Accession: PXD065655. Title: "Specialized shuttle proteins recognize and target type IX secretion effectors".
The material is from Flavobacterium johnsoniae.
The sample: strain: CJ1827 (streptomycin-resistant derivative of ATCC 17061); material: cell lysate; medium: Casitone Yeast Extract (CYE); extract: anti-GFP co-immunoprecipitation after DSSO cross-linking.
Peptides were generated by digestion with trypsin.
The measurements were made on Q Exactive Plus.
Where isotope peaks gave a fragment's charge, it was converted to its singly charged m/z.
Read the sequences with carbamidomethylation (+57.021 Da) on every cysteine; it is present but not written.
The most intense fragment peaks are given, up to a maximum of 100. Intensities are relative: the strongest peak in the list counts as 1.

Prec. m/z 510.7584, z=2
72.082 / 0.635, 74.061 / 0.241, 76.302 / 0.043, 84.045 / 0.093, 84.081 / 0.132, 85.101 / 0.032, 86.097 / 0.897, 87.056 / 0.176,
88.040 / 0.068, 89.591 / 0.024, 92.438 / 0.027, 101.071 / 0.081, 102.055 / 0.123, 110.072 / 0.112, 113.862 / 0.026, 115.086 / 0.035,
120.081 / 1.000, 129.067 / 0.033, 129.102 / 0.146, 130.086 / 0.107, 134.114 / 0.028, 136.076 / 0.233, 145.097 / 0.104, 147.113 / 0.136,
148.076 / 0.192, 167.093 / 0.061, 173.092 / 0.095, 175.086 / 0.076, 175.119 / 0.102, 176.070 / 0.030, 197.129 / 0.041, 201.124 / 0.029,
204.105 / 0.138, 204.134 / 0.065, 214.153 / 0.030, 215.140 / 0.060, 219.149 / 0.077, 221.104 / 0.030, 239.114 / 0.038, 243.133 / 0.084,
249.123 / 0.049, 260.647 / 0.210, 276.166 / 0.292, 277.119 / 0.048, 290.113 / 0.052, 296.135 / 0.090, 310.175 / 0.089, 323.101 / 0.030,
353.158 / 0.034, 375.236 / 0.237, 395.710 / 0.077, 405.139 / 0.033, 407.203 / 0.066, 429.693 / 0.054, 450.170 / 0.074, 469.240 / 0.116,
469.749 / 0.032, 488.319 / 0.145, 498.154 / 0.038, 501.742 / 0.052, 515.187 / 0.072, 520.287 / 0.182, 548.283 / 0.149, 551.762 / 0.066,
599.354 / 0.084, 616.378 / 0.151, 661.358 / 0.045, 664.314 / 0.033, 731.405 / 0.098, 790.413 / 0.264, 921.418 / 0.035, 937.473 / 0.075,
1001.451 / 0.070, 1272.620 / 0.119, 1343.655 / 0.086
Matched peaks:
- Imm-F, 120.081
- Imm-L/I, 86.097
- Imm-V, 72.082
- y2, 276.166
- Imm-T, 74.061
- y3, 375.236
- a1, 148.076
- Imm-N, 87.056
- y5, 616.378
- y4, 488.319
- y1, 175.119
- y6, 731.405
- Imm-Q-NH3, 84.045
- y5-NH3, 599.354
- Imm-Q, 101.071
- b4-H2O, 515.187
- Imm-D, 88.040
- b2, 290.113
- b3, 405.139
- b1, 176.070
- int VT, 201.124
Best match: [Formyl]-FNDQLVTR
Probability correct: 0.90
PTMs: formylation on the N-terminus
Formula: C44H69N13O15
Intensity explained: 52%
Backbone bonds with an ion: 7 of 7
Species: Flavobacterium johnsoniae